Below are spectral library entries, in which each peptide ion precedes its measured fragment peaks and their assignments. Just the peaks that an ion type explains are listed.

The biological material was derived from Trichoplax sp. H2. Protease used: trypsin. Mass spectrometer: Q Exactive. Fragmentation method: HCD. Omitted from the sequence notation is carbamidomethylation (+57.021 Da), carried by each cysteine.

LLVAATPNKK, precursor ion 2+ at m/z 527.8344
86.097 [100] (immonium L/I);
129.102 [87] (y1-H2O);
199.180 [71] (a2);
147.113 [60] (y1);
227.175 [54] (b2);
84.081 [45] (immonium K-NH3);
130.086 [38] (y1-NH3);
729.422 [32] (y7);
828.489 [21] (y8);
486.303 [19] (y4);
414.749 [19] (y8++);
74.061 [17] (immonium T);
326.244 [14] (b3);
658.382 [13] (y6)
Probability: 99%

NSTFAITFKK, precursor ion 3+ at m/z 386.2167
86.097 [100] (immonium L/I);
120.081 [73] (immonium F);
129.102 [51] (y1-H2O);
84.081 [33] (immonium K-NH3);
87.056 [22] (a1);
147.113 [19] (y1);
221.127 [14] (int TF-CO);
130.086 [12] (y1-NH3);
523.327 [11] (y4);
707.443 [9] (y6);
276.169 [7] (int FK);
422.276 [7] (y3);
636.405 [7] (y5);
174.087 [6] (a2);
275.207 [6] (y2);
191.118 [5] (int FA-CO);
249.123 [5] (int TF);
219.113 [5] (int FA);
202.082 [5] (b2);
427.758 [3] (y7++);
185.056 [3] (b2-NH3);
854.514 [2] (y7);
231.114 [2] (int TF-H2O)
Probability: 99%

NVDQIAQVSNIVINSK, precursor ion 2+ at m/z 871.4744
186.123 [100] (a2);
214.118 [81] (b2);
874.502 [69] (y8);
1172.663 [67] (y11);
348.187 [56] (y3);
457.205 [55] (b4);
461.270 [45] (y4);
244.092 [44] (int DQ);
329.145 [29] (b3);
560.342 [29] (y5);
129.102 [28] (y1-H2O);
1101.627 [23] (y10);
147.112 [22] (y1);
234.144 [20] (y2);
570.288 [20] (b5);
973.562 [17] (y9);
357.179 [16] (int DQI)
Probability: 99%

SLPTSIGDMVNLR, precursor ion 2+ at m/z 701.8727
175.119 [100] (y1);
173.128 [98] (a2);
201.123 [82] (b2);
601.814 [81] (y11++);
804.396 [75] (y7);
1004.505 [66] (y9);
268.129 [64] (int PTS-H2O);
917.481 [35] (y8);
1202.601 [31] (y11);
632.355 [27] (y5);
1105.554 [23] (y10);
183.112 [20] (b2-H2O);
286.140 [19] (int PTS)
Probability: 99%

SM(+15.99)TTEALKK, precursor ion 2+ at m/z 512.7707
129.102 [100] (y1-H2O);
84.081 [67] (immonium K-NH3);
235.074 [62] (b2);
790.464 [59] (y7);
147.113 [47] (y1);
275.207 [30] (y2);
480.772 [30] (prec-CH4SO++);
503.764 [28] (prec-H2O++);
130.086 [27] (y1-NH3);
171.076 [24] (b2-CH4SO);
588.374 [23] (y5);
689.416 [21] (y6);
86.097 [19] (immonium L/I);
386.732 [11] (y7-H2O++);
469.254 [10] (y8++);
459.330 [8] (y4);
257.195 [7] (y2-H2O)
Probability: 99%